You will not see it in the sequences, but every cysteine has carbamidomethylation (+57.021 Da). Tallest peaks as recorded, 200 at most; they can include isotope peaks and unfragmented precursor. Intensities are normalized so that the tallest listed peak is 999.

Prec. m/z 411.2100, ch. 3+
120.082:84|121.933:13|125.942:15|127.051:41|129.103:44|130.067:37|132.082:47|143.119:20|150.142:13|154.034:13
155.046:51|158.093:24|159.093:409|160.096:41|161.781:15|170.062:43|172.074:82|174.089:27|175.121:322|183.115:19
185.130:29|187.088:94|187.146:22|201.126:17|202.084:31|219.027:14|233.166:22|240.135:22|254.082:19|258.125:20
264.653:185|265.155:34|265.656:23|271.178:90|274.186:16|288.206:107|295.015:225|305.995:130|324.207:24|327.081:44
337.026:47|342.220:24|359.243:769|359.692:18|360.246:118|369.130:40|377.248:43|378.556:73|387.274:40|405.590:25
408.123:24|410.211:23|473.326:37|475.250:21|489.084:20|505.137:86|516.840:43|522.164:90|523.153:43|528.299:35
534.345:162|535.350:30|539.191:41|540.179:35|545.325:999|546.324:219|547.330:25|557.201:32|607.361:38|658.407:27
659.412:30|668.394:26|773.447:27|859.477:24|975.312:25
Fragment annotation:
175.12,y1
288.21,y2
359.24,y3
545.33,y4
658.41,y5
172.07,b2
158.09,y1-NH3
271.18,y2-NH3
342.22,y3-NH3
528.30,y4-NH3
264.65,y4-NH3++
155.05,b2-NH3
557.20,b6-NH3
258.13,a3
174.09,internal NS-CO
185.13,internal AL
202.08,internal NS
159.09,imm(W)
160.10,imm(W) iso1
265.16,y4-NH3++ iso1
265.66,y4-NH3++ iso2
360.25,y3 iso1
546.32,y4 iso1
547.33,y4 iso2
Best match: GNNSSNIWALR
ID confidence: 90%
Calculated mass: 1230.6105 Da
Intensity explained: 63%
From protein: Beta-adducin (ADD2, P35612)
Residues: 78-88
Protein's organism: Homo sapiens
Precursor neutral mass: 1230.608 Da
Stretches of unproven order: G1-N2, N3-N6

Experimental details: Sample: Homo sapiens. The proteins underwent trypsin digestion. Fragmentation method: HCD.